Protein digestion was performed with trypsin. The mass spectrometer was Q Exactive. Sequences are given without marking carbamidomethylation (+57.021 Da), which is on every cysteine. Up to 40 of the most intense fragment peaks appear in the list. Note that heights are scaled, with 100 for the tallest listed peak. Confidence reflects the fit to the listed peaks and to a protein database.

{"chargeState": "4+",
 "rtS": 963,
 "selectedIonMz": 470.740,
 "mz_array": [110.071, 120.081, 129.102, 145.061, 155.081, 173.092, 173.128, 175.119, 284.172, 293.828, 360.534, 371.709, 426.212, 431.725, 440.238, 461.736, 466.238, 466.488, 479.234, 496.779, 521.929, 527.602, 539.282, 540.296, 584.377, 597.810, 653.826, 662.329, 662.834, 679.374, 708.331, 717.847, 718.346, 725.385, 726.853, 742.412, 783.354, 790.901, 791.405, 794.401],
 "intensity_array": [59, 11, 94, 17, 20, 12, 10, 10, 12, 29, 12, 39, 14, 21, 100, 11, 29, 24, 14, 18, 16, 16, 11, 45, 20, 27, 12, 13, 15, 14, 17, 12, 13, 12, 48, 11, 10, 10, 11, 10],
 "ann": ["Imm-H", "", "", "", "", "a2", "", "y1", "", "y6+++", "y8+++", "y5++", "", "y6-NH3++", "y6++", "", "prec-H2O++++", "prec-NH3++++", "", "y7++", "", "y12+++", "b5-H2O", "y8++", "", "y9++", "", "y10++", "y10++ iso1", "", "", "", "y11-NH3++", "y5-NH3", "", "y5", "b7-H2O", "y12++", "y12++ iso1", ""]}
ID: EAVKEEDSIHWQRPR
Probability: 99%
Monoisotopic mass: 1878.9337 Da; Backbone bonds with an ion: 8 of 14; Order not shown by the fragments: E1-V3, K4-E5, W11-P14